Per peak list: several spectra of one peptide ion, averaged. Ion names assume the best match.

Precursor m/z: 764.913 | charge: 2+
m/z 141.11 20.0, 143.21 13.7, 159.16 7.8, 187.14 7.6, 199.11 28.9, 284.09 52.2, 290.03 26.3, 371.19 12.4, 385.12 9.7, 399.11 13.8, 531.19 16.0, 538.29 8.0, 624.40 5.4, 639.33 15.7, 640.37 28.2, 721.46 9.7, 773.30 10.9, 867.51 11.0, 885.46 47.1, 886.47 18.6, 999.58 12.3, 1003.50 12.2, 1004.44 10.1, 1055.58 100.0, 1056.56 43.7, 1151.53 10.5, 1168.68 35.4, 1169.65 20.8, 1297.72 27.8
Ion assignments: imm. W (159.16), b5 (531.19), y5-H2O (639.33), y5-NH3 or y11-H2O(2+) (640.37), b7 (773.30), y7-H2O (867.51), y7 (885.46), y7 13C (886.47), y9 (1055.58), y9 13C (1056.56), y10 (1168.68), y10 13C (1169.65), y11 (1297.72)
Interpretation: AC[+57.0215]ELGLEVKPWVK 99%
PTMs: carbamidomethylation on C2
Molecular formula: C70H113N17O19S
Explained intensity: 60%
Bond coverage: 6 of 12

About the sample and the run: Sample organism: Zea mays. Dissociation method: HCD. MS2 resolution: low (0.5 m/z tolerance).